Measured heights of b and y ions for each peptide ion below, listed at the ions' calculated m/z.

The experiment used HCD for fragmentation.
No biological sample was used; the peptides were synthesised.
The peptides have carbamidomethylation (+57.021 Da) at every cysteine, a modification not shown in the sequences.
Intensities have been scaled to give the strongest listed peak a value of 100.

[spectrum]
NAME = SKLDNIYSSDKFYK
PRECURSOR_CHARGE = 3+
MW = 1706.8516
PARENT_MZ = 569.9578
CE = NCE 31
ProductMz | INTENSITY | annotation
---: | ---: | ---:
147.113 | 33 | y1
216.134 | 41 | b2
279.648 | 3 | b5^2+
293.173 | 6 | y4^2+
310.176 | 15 | y2
329.218 | 14 | b3
336.190 | 3 | b6^2+
394.203 | 6 | y6^2+
437.719 | 18 | y7^2+
444.245 | 11 | b4
457.245 | 18 | y3
461.237 | 2 | b8^2+
519.251 | 27 | y8^2+
558.288 | 50 | b5
575.793 | 8 | y9^2+
585.340 | 17 | y4
632.814 | 17 | y10^2+
671.372 | 68 | b6
690.328 | 32 | y11^2+
699.849 | 5 | b12^2+
700.366 | 17 | y5
746.870 | 82 | y12^2+
781.380 | 3 | b13^2+
787.398 | 33 | y6
810.917 | 3 | y13^2+
834.436 | 8 | b7
874.430 | 100 | y7
1037.494 | 55 | y8
1150.578 | 3 | y9
1251.622 | 2 | b11

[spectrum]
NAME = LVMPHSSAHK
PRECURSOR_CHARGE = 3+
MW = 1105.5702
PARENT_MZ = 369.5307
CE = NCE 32
ProductMz | INTENSITY | annotation
---: | ---: | ---:
147.113 | 38 | y1
213.160 | 24 | b2
284.172 | 26 | y2
333.670 | 100 | y6^2+
355.209 | 4 | y3
382.196 | 98 | y7^2+
442.241 | 17 | y4
447.716 | 11 | y8^2+
497.250 | 3 | y9^2+
529.273 | 81 | y5
666.332 | 50 | y6
763.385 | 74 | y7
894.425 | 2 | y8

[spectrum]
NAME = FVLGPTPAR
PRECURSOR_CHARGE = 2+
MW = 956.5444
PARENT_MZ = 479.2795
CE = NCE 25
ProductMz | INTENSITY | annotation
---: | ---: | ---:
247.144 | 60 | b2
271.158 | 23 | y5^2+
299.669 | 3 | y6^2+
343.209 | 5 | y3
356.211 | 15 | y7^2+
360.228 | 7 | b3
405.745 | 2 | y8^2+
417.250 | 5 | b4
444.257 | 1 | y4
541.309 | 34 | y5
598.331 | 68 | y6
711.415 | 100 | y7
810.483 | 3 | y8